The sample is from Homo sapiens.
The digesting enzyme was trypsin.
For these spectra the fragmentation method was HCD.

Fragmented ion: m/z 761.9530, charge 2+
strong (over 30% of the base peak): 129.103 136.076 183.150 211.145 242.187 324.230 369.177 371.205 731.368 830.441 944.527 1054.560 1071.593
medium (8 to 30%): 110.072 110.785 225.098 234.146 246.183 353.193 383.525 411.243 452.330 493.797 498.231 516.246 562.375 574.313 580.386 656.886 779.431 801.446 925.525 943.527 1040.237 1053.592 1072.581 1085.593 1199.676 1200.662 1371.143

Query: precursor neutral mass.
1521.891 Da, which is the difference m/z − 1.00728 multiplied by 2.

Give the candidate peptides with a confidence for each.
PILKQLVSSSVHSK
Confidence in the match: very high, 99%

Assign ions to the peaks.
211.145	b2
183.150	a2
731.368	y7
129.103	y1-H2O
1071.593	y10
1054.560	y10-NH3
324.230	b3
371.205	y3
242.187	int(LK)
830.441	y8
943.527	y9
1199.676	y11
234.146	y2
580.386	b5
110.072	immonium H
562.375	b5-H2O
656.886	y12^2+
225.098	int(HS)
452.330	b4
925.525	y9-H2O
353.193	y3-H2O

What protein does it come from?
Cdc42 effector protein 4 (CDC42EP4, Q9H3Q1), residues 2 to 15.

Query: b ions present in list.
b2, b3, b4 and b5.

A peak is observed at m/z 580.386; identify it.
m/z 580.386 is assigned as b5, that is, the first 5 residues (PILKQ), charge 1+.